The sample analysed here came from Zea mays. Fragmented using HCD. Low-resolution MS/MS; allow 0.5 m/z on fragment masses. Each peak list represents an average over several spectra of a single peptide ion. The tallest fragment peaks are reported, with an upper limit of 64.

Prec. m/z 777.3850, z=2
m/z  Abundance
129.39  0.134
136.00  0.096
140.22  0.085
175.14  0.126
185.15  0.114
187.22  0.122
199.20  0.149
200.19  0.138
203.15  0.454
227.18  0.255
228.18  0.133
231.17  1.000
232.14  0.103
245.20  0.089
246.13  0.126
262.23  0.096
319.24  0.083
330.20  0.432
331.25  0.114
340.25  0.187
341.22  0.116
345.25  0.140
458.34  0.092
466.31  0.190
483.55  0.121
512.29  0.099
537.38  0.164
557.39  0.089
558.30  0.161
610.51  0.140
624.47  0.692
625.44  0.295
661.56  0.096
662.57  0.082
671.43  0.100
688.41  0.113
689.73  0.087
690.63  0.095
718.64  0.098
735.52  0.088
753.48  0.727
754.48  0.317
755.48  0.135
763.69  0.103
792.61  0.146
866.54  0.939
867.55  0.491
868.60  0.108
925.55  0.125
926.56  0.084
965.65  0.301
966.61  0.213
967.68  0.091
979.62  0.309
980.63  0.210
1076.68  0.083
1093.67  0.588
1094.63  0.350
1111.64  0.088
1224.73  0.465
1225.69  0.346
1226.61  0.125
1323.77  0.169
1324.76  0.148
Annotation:
- y1+, 175.14
- y2+, 262.23
- y4+, 466.31
- y5+, 537.38
- y6+, 624.47
- y7+, 753.48
- y8+, 866.54
- y9+, 979.62
- y10+, 1093.67
- y11+, 1224.73
- y12+, 1323.77
- b2+, 231.17
- b3+, 330.20
- b6+, 688.41
- y2-NH3+, 245.20
- y10-NH3+, 1076.68
- b5-H2O+, 557.39
- b5-NH3+, 558.30
- b6-NH3+, 671.43
- a2+, 203.15
- y6+ isotope, 625.44
- y7+ isotope, 754.48
- y8+ isotope, 867.55
- y9+ isotope, 980.63
- y10+ isotope, 1094.63
- y11+ isotope, 1225.69
- y12+ isotope, 1324.76
Putative IDs:
- TEVMNLLESAGFSR, probability 99%
Mods: none | Chemical formula: C66H108N18O23S | Explained intensity: 66% | Bond coverage: 11 of 13